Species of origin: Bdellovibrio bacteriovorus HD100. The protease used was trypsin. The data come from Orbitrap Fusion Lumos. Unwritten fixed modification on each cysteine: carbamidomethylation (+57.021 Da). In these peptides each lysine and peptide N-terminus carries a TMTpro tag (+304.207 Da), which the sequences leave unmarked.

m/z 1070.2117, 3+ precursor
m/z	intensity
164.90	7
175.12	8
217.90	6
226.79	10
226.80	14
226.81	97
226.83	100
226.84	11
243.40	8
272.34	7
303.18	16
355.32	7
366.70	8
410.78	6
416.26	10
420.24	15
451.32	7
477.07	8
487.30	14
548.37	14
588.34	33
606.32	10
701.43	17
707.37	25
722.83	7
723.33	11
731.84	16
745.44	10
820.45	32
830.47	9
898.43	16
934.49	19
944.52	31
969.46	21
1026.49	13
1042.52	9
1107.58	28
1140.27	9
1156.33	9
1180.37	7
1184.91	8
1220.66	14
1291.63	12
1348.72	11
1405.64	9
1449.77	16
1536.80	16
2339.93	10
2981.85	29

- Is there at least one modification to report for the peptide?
  No reportable modification.

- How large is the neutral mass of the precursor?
  First m/z − 1.00728, then × 3: 3207.613 Da.

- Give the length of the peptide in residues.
  A total of 25 residues.

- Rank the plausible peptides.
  {"DWTINNNENGPLSTQLYNEITAIQR": "99%"}

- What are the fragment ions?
  175.12 -> y1; 303.18 -> y2; 416.26 -> y3; 420.24 -> b1; 487.30 -> y4; 588.34 -> y5; 606.32 -> b2; 701.43 -> y6; 707.37 -> b3; 820.45 -> b4; 830.47 -> y7; 934.49 -> b5; 944.52 -> y8; 1107.58 -> y9; 1220.66 -> y10; 1291.63 -> b8; 1348.72 -> y11; 1449.77 -> y12; 1536.80 -> y13